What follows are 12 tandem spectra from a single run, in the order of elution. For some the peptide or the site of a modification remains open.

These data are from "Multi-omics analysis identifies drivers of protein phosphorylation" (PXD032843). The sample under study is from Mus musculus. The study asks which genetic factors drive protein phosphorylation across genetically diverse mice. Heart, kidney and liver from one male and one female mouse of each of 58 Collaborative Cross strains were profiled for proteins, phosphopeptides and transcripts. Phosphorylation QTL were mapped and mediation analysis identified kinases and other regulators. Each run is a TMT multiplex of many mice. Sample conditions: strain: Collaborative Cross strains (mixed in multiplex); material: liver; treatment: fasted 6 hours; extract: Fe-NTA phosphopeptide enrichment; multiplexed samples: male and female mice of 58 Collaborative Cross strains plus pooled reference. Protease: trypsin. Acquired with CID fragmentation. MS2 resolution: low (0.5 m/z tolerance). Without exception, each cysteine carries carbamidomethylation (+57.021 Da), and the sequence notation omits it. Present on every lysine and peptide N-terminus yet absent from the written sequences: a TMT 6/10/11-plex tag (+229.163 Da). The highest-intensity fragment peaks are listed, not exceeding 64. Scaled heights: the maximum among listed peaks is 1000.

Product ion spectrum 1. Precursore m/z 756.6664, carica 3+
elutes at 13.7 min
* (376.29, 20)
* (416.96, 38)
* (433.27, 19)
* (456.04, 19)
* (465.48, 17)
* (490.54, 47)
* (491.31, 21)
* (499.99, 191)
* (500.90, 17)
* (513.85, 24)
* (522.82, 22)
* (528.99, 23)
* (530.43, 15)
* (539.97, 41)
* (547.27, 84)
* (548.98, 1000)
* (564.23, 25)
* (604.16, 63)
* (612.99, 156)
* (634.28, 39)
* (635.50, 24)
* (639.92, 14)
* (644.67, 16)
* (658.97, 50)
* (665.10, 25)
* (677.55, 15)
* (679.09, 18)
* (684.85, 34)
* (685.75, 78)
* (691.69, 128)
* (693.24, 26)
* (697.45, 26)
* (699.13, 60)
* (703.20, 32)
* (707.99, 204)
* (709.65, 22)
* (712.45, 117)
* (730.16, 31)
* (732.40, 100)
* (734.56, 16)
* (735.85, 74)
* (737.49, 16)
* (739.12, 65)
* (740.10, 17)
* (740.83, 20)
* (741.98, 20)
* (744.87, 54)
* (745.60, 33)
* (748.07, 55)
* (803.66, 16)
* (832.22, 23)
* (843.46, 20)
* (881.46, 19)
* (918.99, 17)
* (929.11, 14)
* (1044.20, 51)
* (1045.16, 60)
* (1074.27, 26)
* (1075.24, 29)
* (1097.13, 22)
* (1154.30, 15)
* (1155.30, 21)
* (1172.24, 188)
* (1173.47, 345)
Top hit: SQS[Phospho]SDTEQPS[Phospho]PTSGGGK
Conf.: very low
Competing matches: S[Phospho]QSSDTEQPS[Phospho]PTSGGGK [very low]; SQSS[Phospho]DTEQPS[Phospho]PTSGGGK [very low]; SQSSDT[Phospho]EQPS[Phospho]PTSGGGK [very low]
Same sequence; the site is what is uncertain.
Protein's organism: Mus musculus
Measured neutral mass: 2266.977 Da
Peak annotations (best match): y4 (547.27), y5 (634.28), y9++ (548.98), y10++ (612.99), b4 (699.13), b7 (1044.20), b8 (1172.24), y9-H3PO4++ or y8++ (499.99)

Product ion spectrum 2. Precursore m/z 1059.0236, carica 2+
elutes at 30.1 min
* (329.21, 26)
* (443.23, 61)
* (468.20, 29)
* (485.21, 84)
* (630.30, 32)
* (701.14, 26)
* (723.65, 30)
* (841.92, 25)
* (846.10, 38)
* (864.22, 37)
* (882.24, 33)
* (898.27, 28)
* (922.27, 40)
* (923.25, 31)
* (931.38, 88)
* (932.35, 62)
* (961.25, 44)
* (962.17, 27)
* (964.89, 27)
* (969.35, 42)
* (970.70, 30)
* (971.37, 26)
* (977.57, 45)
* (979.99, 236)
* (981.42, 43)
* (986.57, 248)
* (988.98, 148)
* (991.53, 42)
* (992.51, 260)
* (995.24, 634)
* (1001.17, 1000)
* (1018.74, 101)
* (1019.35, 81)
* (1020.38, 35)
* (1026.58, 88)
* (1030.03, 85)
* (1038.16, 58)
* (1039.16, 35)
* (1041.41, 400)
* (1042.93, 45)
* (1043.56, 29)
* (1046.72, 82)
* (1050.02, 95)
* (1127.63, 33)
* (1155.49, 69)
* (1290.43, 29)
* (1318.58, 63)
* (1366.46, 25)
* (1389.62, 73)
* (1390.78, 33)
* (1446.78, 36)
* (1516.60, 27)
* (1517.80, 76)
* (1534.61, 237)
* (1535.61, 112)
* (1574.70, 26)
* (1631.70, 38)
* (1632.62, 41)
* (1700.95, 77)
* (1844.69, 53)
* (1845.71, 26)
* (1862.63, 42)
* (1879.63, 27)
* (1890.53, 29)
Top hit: VRPASSAASVYAGAGGSGS[Phospho]R
Conf.: low
Competing matches: VRPASSAASVYAGAGGS[Phospho]GSR [low]
Same sequence; the site is what is uncertain.
Protein's organism: Mus musculus
Measured neutral mass: 2116.033 Da
Peak annotations (best match): y14 (1290.43), y18 (1632.62), b1 (329.21), b2 (485.21), b7 (898.27), b8 (969.35), b10 (1155.49), b11 (1318.58), b12 (1389.62), b13 (1446.78), b14 (1517.80), b15 (1574.70), b16 (1631.70), y8-H3PO4 (630.30), y9-H3PO4 (701.14), y10-H3PO4 (864.22), y16-H3PO4 (1366.46), y18-H3PO4 (1534.61), b2-NH3 (468.20), b19-H3PO4 (1844.69), a10 (1127.63), precursor-H2O++ (1050.02), b12 iso1 (1390.78), b19-H3PO4 iso1 (1845.71)

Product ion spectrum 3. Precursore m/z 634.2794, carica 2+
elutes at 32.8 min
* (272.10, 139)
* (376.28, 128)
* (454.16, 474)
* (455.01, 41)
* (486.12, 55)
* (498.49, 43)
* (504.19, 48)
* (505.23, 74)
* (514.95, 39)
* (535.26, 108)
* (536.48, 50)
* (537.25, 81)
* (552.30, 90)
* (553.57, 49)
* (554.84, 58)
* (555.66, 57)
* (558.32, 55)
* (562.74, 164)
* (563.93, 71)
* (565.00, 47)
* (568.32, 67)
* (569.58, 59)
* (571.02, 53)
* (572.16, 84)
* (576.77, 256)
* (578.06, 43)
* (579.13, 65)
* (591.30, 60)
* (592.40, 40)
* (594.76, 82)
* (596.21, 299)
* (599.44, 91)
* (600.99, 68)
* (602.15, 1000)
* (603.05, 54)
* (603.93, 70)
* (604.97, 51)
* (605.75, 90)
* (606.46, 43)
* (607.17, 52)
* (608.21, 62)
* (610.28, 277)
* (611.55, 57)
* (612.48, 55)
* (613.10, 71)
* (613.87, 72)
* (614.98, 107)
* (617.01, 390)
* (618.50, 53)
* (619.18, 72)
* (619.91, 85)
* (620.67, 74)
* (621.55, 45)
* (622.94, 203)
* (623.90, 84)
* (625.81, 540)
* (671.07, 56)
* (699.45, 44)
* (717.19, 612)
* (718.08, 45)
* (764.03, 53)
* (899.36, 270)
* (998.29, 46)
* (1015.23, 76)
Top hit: no peptide assigned
Measured neutral mass: 1266.544 Da

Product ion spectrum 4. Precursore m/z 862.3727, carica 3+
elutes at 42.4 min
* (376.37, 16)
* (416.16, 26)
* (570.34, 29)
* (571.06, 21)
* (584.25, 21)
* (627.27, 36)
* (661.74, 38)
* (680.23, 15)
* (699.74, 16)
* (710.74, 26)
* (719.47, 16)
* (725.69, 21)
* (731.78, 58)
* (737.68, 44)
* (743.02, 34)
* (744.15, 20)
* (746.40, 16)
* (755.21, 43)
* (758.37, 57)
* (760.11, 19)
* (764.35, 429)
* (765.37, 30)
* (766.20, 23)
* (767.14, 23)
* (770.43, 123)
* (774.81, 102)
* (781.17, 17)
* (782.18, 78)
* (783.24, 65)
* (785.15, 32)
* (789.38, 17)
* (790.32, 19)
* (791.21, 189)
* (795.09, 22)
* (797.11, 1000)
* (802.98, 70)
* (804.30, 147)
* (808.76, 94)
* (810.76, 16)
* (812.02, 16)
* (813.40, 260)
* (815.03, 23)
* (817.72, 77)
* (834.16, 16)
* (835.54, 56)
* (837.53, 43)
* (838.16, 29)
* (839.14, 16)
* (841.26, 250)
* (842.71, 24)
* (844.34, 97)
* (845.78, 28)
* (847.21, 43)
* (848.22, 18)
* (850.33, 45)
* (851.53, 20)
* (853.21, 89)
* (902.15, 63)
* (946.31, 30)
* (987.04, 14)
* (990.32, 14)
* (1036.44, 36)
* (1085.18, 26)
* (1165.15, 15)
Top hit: no confident match
Measured neutral mass: 2584.096 Da

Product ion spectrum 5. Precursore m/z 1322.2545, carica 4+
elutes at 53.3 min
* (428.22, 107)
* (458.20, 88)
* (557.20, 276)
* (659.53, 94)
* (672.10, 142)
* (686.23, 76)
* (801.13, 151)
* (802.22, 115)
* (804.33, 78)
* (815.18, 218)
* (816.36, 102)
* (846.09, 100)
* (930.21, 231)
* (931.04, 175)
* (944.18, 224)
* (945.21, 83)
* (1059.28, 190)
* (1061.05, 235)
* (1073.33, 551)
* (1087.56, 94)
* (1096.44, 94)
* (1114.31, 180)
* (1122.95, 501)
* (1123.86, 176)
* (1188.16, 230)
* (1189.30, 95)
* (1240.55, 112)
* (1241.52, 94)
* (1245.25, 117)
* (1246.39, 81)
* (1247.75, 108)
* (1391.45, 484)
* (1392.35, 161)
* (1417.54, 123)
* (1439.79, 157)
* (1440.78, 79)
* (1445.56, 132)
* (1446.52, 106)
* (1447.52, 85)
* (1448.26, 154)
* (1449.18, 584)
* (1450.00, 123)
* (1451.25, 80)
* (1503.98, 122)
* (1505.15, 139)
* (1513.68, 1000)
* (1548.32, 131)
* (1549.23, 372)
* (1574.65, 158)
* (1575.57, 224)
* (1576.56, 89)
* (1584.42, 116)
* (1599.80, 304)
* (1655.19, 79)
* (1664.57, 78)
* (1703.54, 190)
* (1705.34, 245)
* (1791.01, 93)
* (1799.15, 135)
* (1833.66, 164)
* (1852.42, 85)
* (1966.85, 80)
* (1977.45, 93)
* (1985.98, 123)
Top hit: EVVEEEENGAEEEEEETAEDGEDDDEGDEEDEEEEEEEDEGPVR
Conf.: fairly high
Mods: only the fixed ones
Mass error: -1.0 ppm
Cleavages seen: 19 of 43
Measured neutral mass: 5284.989 Da
Peak annotations: y4 (428.22), y6 (672.10), y7 (801.13), y8 (930.21), y9 (1059.28), y10 (1188.16), y13 (1575.57), y18++ (1061.05), y21++ (1240.55), y24++ (1391.45), y25++ (1448.26), y27++ (1548.32), y34++ (1985.98), b2 (458.20), b4 (686.23), b5 (815.18), b6 (944.18), b7 (1073.33), b30++ (1799.15), y26-H2O++ (1503.98), y29-NH3++ (1655.19), b26-H2O++ (1574.65), y5 or b3 (557.20), b5 iso1 (816.36), y8 iso1 (931.04), b6 iso1 (945.21), y10 iso1 (1189.30), y13 iso1 (1576.56)

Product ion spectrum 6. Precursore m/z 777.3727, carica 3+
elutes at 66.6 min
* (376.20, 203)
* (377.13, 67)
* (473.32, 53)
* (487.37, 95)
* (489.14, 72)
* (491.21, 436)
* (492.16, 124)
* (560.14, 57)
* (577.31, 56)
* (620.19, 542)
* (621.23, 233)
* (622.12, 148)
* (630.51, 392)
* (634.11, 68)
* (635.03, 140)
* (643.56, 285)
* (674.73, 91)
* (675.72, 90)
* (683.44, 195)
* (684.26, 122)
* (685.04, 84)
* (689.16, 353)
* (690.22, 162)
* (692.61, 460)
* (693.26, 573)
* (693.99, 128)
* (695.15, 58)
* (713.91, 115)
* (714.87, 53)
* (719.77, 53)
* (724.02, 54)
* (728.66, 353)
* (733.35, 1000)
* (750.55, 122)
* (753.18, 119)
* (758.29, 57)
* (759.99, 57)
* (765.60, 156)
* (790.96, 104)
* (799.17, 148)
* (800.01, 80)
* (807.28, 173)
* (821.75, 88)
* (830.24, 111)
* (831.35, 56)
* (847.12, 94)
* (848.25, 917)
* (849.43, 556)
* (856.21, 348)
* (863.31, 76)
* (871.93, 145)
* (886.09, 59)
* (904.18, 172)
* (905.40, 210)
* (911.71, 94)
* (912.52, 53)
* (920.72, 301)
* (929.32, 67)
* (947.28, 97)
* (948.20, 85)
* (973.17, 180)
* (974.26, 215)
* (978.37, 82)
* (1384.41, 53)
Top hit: MQAESQS[Phospho]PTNVDLEDK
Conf.: fairly high
Mods: phosphorylation on S7
Mass error: +2.1 ppm
Cleavages seen: 12 of 15
Protein's organism: Mus musculus
Measured neutral mass: 2329.096 Da
Peak annotations: y1 (376.20), y2 (491.21), y3 (620.19), y4 (733.35), y5 (848.25), y6 (947.28), y9++ (630.51), y10++ (713.91), y12++ (821.75), b2 (489.14), b3 (560.14), b4 (689.16), b6 (904.18), b9++ (635.03), b12++ (799.17), b13++ (856.21), b14++ (920.72), b15++ (978.37), y2-H2O (473.32), y5-H2O (830.24), y11-H3PO4++ (728.66), b5-H2O (758.29), b7-H3PO4 (973.17), b10-H3PO4++ (643.56), b10-H2O++ (683.44), b11-H3PO4 (1384.41), b11-H3PO4++ (693.26), b12-H3PO4++ (750.55), b13-H3PO4++ (807.28), y1 iso1 (377.13), y2 iso1 (492.16), y3 iso1 (621.23), b4 iso1 (690.22), y5 iso1 (849.43)

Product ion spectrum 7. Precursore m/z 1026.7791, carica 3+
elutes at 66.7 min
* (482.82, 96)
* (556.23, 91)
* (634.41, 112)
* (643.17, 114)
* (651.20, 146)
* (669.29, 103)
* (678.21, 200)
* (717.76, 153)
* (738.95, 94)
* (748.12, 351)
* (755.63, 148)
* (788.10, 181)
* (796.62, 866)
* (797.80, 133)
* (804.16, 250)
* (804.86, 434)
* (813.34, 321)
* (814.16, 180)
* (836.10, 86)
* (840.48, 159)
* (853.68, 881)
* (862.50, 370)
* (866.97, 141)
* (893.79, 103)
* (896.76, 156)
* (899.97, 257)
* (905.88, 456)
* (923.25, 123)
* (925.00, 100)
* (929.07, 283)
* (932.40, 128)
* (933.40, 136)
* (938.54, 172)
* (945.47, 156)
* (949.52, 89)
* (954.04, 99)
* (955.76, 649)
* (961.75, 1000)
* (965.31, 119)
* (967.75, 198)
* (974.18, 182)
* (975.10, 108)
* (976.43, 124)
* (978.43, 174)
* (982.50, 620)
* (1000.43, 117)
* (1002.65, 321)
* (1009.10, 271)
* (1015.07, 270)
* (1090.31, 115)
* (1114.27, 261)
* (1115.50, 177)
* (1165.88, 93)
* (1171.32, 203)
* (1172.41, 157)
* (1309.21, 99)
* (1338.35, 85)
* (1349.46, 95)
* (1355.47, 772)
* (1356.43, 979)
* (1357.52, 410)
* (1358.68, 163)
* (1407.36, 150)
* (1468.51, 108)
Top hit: S[Phospho]RTLS[Phospho]QSSESGTLPSGPPGHTMEVSC
Conf.: very low
Competing matches: SRT[Phospho]LS[Phospho]QSSESGTLPSGPPGHTMEVSC [very low]; SRTLSQS[Phospho]S[Phospho]ESGTLPSGPPGHTMEVSC [very low]; SRTLSQS[Phospho]SES[Phospho]GTLPSGPPGHTMEVSC [very low]
Same sequence; the site is what is uncertain.
Measured neutral mass: 3077.315 Da
Peak annotations (best match): y10 (1114.27), y11 (1171.32), y13 (1355.47), y14 (1468.51), y19++ (965.31), y20++ (1009.10), b24++ (1407.36), b24+++ (938.54), b3-H3PO4 (556.23), b6-H3PO4++ (482.82), b9-H3PO4++ (634.41), b13-H3PO4++ (813.34), b15-H2O++ (945.47), b17-H3PO4++ (982.50), b4-H3PO4 or y13-H2O++ (669.29), y13++ or b10-H3PO4++ (678.21), b13++ or b22+++ (862.50), y11 iso1 (1172.41)

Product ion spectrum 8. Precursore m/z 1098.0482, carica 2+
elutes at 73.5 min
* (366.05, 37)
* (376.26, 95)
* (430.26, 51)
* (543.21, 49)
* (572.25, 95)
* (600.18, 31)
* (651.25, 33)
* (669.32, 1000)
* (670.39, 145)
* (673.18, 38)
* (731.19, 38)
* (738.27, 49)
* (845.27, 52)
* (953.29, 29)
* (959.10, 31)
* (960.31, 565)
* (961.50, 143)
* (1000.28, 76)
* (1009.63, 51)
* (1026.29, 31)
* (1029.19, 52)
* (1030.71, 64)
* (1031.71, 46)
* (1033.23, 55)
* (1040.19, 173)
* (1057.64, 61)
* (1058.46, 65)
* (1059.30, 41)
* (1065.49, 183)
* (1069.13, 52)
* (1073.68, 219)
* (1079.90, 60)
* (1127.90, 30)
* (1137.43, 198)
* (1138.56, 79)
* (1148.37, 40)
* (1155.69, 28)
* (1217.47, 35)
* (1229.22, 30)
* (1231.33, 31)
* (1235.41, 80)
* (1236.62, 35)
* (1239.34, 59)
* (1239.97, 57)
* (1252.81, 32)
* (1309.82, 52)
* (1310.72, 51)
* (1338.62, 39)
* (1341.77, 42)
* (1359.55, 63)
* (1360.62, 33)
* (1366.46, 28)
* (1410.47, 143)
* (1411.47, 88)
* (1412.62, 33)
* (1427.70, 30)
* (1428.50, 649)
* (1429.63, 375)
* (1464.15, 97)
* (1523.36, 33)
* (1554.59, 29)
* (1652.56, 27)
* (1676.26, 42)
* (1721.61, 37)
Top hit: AELGMNDSPSQS[Phospho]PPVK
Conf.: high
Mods: phosphorylation on S12
Mass error: +3.3 ppm
Cleavages seen: 12 of 15
Measured neutral mass: 2194.082 Da
Peak annotations: y1 (376.26), y3 (572.25), y4 (669.32), y8 (1148.37), y9 (1235.41), y13 (1652.56), b2 (430.26), b3 (543.21), b4 (600.18), b5 (731.19), b6 (845.27), b7 (960.31), b10 (1231.33), b11 (1359.55), y4-H2O (651.25), y5-H3PO4 (738.27), y9-H3PO4 (1137.43), y9-H2O (1217.47), y11-H3PO4 (1366.46), y13-H3PO4 (1554.59), b12-H3PO4 (1428.50), b15-H3PO4 (1721.61), y4 iso1 (670.39), b7 iso1 (961.50), y9-H3PO4 iso1 (1138.56), b11 iso1 (1360.62), b12-H3PO4 iso1 (1429.63)

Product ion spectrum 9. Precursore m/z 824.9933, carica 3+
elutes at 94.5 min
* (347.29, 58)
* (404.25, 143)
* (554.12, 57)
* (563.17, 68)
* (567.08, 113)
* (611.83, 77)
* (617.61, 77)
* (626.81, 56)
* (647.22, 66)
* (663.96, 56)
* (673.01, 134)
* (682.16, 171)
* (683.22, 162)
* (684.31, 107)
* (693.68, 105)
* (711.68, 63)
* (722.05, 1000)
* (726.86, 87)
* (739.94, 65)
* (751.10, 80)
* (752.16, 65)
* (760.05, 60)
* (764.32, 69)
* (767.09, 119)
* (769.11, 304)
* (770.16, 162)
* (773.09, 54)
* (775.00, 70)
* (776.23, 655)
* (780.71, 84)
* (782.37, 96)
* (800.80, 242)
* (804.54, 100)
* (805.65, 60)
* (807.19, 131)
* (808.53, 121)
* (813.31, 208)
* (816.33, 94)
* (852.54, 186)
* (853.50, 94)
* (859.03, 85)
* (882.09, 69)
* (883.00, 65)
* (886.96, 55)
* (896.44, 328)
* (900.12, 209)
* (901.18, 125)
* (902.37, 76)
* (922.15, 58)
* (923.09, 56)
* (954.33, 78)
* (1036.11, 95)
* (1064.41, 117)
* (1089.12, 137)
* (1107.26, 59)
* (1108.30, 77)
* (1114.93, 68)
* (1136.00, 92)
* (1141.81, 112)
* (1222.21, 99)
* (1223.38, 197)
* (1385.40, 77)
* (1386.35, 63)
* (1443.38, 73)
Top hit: SM[Oxidation]GY[Phospho]DDLDYGMMSDYGTAR
Conf.: medium
Competing matches: S[Phospho]M[Oxidation]GYDDLDYGMMSDYGTAR [very low]
Same sequence; the site is what is uncertain.
Measured neutral mass: 2471.958 Da
Peak annotations (best match): y4 (404.25), y5 (567.08), y6 (682.16), y7 (769.11), y8 (900.12), b7 (1107.26), b8 (1222.21), b9 (1385.40), b9++ (693.68), b10++ (722.05), b12++ (852.54), b13++ (896.44), y7-H2O (751.10), b7-H2O (1089.12), y7 iso1 (770.16), y8 iso1 (901.18), b9 iso1 (1386.35)

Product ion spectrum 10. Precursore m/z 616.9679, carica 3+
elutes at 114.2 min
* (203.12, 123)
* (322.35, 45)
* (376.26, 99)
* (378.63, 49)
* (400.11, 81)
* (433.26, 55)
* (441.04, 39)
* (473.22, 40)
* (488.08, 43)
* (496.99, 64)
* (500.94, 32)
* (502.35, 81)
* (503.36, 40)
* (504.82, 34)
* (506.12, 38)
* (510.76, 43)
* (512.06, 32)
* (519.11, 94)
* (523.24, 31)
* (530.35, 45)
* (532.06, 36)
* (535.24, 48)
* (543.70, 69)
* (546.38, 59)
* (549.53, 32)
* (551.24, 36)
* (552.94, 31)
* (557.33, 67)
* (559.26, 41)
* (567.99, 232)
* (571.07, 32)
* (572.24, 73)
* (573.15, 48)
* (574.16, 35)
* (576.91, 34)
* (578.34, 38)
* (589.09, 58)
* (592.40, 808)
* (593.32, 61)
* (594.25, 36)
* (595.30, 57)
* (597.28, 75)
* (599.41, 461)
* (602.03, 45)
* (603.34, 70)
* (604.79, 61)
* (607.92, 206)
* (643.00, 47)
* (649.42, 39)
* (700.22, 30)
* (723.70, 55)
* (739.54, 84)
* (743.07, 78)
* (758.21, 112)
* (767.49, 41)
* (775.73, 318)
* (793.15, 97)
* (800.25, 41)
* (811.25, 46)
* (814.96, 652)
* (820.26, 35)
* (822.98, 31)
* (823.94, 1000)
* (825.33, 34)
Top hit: no reliable match
Measured neutral mass: 1847.882 Da

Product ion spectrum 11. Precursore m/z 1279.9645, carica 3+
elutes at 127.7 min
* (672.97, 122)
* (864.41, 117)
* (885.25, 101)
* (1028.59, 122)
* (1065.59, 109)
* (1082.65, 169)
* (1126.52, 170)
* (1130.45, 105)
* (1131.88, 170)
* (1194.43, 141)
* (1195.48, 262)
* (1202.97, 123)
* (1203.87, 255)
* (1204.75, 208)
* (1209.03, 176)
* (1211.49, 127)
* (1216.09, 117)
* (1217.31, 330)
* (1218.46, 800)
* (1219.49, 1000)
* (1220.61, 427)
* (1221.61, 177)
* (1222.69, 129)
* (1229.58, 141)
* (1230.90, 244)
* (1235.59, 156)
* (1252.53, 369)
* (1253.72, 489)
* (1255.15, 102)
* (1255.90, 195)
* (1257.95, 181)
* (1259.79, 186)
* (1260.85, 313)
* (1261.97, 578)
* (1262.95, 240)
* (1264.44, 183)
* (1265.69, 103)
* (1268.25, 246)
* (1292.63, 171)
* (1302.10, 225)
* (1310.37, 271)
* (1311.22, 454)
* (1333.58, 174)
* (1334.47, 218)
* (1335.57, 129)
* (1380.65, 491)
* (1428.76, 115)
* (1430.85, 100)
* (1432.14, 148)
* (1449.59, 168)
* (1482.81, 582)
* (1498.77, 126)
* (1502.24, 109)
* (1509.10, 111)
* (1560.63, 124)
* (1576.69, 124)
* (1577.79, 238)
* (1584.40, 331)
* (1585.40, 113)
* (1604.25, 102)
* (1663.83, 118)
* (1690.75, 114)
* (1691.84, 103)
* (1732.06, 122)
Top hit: unassigned
Measured neutral mass: 3836.872 Da

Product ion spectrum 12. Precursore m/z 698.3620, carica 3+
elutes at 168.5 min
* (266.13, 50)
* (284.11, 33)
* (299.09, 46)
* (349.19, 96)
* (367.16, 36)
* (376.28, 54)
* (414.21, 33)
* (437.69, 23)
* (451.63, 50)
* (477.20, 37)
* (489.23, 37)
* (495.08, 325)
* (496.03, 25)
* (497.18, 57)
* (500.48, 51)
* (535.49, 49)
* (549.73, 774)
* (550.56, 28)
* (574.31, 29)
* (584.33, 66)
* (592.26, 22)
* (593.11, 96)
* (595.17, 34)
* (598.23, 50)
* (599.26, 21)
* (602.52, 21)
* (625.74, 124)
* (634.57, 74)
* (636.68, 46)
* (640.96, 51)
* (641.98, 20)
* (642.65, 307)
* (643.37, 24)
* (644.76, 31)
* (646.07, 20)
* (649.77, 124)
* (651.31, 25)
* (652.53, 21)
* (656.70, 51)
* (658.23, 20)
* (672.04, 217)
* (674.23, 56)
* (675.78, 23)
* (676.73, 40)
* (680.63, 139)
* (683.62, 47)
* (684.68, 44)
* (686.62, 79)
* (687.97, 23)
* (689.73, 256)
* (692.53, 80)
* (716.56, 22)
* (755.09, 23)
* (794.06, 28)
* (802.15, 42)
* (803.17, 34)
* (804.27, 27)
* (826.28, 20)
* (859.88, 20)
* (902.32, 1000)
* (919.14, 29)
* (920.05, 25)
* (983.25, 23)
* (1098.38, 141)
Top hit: none found
Measured neutral mass: 2092.064 Da